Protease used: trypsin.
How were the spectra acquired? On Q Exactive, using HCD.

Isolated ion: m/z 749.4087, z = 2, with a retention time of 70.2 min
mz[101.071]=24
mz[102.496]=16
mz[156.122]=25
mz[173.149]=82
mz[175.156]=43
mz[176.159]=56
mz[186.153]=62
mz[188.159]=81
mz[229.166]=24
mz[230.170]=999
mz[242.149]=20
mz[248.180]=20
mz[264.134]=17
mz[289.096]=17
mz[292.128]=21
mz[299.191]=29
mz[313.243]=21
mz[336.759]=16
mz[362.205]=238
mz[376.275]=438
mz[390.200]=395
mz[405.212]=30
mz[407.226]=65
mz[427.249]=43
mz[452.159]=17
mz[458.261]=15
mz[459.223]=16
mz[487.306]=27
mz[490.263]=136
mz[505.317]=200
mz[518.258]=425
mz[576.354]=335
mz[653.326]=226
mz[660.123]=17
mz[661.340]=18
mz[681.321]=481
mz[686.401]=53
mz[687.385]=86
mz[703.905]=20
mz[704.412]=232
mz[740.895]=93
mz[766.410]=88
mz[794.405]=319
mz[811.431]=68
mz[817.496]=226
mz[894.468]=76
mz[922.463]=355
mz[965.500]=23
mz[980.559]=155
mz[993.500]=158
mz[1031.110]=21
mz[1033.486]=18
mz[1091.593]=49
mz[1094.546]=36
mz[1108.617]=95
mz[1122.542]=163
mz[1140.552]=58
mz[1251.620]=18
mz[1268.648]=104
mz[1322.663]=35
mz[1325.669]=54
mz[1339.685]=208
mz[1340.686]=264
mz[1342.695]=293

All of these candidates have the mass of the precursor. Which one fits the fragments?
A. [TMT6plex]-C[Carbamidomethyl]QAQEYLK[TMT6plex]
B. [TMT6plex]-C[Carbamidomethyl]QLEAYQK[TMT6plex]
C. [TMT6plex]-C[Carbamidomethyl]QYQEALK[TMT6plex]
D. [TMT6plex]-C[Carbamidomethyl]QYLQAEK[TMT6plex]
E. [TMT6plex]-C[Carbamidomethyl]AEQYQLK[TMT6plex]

Option: D; peptide: [TMT6plex]-C[Carbamidomethyl]QYLQAEK[TMT6plex]. In terms of matched b and y ions, the counts are 6 for A, 6 for B, 8 for C, 14 for D and 4 for E.

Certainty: confident
Fragment ions:
230.170: whole tag
681.321: b3+
376.275: y1+
518.258: b2+
390.200: b1+
922.463: b5+
576.354: y3+
794.405: b4+
362.205: a1+
704.412: y4+
653.326: a3+
817.496: y5+
505.317: y2+
1122.542: b7+
993.500: b6+
980.559: y6+
490.263: a2+
1108.617: y7+
740.895: parent-NH3++
766.410: a4+
687.385: y4-NH3+
894.468: a5+
686.401: y4-H2O+
1091.593: y7-NH3+
1094.546: a7+
405.212: int(QYL)
487.306: y2-H2O+
101.071: Imm-Q
965.500: a6+
292.128: int(QY)
242.149: int(LQ)
264.134: int(QY-CO)